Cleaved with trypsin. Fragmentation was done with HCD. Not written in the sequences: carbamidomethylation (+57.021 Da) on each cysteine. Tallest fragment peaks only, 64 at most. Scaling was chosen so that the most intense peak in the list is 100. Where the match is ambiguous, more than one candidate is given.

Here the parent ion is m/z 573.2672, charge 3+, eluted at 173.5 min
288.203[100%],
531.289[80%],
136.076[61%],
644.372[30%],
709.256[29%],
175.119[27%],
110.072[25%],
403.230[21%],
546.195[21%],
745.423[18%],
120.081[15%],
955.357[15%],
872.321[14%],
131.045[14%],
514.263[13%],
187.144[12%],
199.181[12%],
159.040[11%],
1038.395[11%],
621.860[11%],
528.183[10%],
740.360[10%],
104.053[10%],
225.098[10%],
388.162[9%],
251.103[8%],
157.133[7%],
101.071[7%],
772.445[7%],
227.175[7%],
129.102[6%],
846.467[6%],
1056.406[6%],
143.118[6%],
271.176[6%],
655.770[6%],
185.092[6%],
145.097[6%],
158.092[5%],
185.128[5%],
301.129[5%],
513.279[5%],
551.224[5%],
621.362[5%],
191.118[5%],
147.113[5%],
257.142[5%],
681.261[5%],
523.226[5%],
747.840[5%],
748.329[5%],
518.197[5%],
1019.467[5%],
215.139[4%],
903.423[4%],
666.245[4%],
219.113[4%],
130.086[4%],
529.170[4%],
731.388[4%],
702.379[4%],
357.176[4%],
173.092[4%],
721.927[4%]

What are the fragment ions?
- y(1), 175.119
- y(2), 288.203
- y(3), 403.230
- y(4), 531.289
- y(5), 644.372
- y(6), 745.423
- y(7), 846.467
- b(1), 159.040
- b(4), 546.195
- b(5), 709.256
- b(6), 872.321
- y(1)-NH3, 158.092
- y(2)-NH3, 271.176
- y(4)-H2O, 513.279
- y(4)-NH3, 514.263
- y(4)-H2O++, 257.142
- b(4)-H2O, 528.183
- b(7)-H2O, 955.357
- b(8)-H2O, 1056.406
- a(1), 131.045
- a(4), 518.197
- a(5), 681.261
- internal-TI-CO, 187.144
- internal-TI, 215.139
- internal-SH, 225.098
- internal-YS, 251.103
- internal-HY, 301.129
- internal-IQD, 357.176
- internal-YSH, 388.162
- internal-YSHY, 551.224
- Imm-Q, 101.071
- Imm-H, 110.072
- Imm-Y, 136.076

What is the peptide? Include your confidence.
* [Carbamyl]-DYSHYYTTIQDLR (0.99)

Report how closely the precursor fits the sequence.
Calculation gives m/z 573.2654, hence an error of +3.1 ppm.

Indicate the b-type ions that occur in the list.
b1, b4, b5 and b6.

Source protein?
Keratin, type I cytoskeletal 19 (KRT19, P08727), residues 126 to 138.

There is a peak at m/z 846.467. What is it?
Peak m/z 846.467 -> y(7): the last 7 residues (TTIQDLR), charge 1+.